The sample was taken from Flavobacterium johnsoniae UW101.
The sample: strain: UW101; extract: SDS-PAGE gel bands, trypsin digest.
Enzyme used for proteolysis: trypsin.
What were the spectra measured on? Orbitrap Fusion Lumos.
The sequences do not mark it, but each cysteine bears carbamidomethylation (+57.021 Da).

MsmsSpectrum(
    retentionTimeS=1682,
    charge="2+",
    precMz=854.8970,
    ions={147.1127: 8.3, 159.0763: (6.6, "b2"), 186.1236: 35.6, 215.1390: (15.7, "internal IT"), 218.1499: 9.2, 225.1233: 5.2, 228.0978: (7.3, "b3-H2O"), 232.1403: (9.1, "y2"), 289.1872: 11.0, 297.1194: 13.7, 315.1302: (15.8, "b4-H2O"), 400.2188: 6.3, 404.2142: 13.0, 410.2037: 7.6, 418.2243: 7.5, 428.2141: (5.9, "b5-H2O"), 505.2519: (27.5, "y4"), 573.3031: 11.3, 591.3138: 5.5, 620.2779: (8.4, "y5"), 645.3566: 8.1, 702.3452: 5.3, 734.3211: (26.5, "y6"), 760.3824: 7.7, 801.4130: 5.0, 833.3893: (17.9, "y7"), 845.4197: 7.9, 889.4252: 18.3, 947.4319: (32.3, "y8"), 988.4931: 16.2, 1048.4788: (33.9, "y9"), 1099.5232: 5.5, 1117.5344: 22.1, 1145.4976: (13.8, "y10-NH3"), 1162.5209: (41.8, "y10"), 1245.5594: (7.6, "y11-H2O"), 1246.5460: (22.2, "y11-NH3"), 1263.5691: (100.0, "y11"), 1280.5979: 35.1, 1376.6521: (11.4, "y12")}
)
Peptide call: GTSSITNTNVNDSWGR (confident, 99%)
Molecular formula: C69H109N23O28; Calculated mass: 1707.7812 Da; Error: -1.0 ppm; Bond coverage: 11 of 15; Protein's organism: Flavobacterium johnsoniae; Measured neutral mass: 1707.779 Da; Order taken from the database: G1-T2, S13-W14, G15-R16